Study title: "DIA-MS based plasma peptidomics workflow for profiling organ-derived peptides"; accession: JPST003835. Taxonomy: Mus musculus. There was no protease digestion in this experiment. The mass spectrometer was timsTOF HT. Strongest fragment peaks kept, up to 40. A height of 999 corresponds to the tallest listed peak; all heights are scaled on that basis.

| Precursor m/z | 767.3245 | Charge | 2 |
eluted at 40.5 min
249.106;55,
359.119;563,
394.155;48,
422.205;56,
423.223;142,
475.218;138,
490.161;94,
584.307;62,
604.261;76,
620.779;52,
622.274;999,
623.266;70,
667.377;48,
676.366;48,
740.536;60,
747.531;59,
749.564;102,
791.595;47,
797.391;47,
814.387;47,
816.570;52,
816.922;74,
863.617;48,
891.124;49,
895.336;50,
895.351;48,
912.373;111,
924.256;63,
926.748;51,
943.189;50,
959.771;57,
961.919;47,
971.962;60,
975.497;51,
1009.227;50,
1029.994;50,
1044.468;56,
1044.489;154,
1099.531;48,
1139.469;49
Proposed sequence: DENMPDPLPEFTE
Conf.: 0.90
Modifications: none | Calculated monoisotopic mass: 1532.6341 Da | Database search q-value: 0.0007 | Protein: Collagen alpha-2(V) chain (Col5a2, Q3U962) | Observed mass: 1532.634 Da | Residues the ladder does not order: D1-N3, P5-L8, P9-F11, T12-E13
Peak assignments: 249.106 (y2) | 622.274 (y5) | 1044.489 (y9) | 359.119 (b3) | 490.161 (b4) | 912.373 (b8) | 604.261 (y5-H2O) | 814.387 (y7-H2O) | 895.351 (b8-NH3) | 423.223 (PDPL internal) | 475.218 (PEFT internal) | 584.307 (PLPEF internal)